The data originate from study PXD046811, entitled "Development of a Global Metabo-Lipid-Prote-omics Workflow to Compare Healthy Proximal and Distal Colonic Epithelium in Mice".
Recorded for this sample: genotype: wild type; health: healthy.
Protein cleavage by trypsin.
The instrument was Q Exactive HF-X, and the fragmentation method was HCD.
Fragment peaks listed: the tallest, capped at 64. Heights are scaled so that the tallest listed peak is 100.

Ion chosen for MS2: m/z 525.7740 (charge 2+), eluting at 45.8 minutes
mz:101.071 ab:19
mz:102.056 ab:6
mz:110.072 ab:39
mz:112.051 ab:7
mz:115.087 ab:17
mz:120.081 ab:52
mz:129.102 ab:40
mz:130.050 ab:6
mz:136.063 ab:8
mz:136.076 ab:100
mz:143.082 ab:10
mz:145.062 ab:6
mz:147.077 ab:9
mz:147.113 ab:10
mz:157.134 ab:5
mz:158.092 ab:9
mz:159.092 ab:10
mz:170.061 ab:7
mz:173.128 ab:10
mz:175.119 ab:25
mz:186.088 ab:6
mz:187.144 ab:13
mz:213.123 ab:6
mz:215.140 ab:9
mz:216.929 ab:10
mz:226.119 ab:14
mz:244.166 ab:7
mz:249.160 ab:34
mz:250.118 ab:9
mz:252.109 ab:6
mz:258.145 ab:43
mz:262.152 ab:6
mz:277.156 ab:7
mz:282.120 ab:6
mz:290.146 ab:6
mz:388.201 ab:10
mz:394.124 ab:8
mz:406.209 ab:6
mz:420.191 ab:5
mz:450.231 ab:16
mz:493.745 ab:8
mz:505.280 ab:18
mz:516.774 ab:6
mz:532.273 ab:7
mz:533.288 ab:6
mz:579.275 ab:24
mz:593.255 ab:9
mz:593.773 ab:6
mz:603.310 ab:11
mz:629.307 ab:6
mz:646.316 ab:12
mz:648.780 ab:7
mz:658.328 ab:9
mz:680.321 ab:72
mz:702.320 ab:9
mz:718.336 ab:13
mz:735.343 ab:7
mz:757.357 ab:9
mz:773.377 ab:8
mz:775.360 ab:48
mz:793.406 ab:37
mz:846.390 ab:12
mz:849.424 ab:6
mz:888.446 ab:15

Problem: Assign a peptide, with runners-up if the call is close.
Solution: SGLLTETSSR (99%)

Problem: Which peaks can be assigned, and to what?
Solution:
175.119 → y1 +R
262.152 → y2 +S
450.231 → y4 +TS
579.275 → y5 +E
680.321 → y6 +T
793.406 → y7 +L
145.062 → b2 +SG
258.145 → b3 +L
158.092 → y1-NH3
388.201 → y7-H2O++
516.774 → precursor-H2O++
102.056 → imm E

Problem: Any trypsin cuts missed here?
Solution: Zero missed sites.

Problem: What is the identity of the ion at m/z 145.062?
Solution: m/z 145.062 is b2: the first 2 residues (SG), charge 1+.

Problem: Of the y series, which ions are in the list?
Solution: y1, y2, y4, y5, y6 and y7.